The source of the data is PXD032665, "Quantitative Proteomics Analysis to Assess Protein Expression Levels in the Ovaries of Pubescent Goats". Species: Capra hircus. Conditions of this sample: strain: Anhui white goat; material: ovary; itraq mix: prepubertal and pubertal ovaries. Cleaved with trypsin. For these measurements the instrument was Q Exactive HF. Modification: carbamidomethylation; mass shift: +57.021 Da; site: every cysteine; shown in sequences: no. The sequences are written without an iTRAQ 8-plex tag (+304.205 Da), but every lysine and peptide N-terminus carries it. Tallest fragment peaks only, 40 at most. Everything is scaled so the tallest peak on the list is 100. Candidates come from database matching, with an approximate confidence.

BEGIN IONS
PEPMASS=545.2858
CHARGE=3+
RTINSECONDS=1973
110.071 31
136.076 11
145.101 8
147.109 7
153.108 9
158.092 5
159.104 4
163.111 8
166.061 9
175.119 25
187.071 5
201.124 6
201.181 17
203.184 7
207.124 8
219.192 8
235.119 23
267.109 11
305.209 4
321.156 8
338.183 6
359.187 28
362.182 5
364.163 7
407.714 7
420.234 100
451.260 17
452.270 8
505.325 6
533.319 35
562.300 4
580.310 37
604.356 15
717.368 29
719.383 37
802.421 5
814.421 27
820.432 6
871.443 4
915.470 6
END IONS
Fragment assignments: y(1) +R at 175.12, y(2) +Y at 338.18, y(3) +L at 451.26, y(4) +E at 580.31, y(5) +H at 717.37, y(5)^2+ at 359.19, y(6) +P at 814.42, y(6)^2+ at 407.71, y(7) +T at 915.47, b(1) +D at 420.23, b(2) +I at 533.32, b(3) +A at 604.36, b(4) +N(+0.98) at 719.38, b(5) +T at 820.43, y(1)-NH3 at 158.09, y(2)-NH3 at 321.16, y(4)-H2O at 562.30, b(5)-H2O at 802.42, a(2) at 505.33, int AN(+0.98) at 187.07, int PH-CO at 207.12, int PH at 235.12, int HE at 267.11, int PHE at 364.16, Imm-H at 110.07, Imm-Y at 136.08
Suggested sequence: DIAN(+0.98)TPHELYR [near certain, 99%]
PTMs: deamidation on N4 | Precursor error: -3.6 ppm | Explained intensity: 83% | Bond coverage: 10 of 10 | Measured neutral mass: 1632.836 Da | Stretches of unproven order: none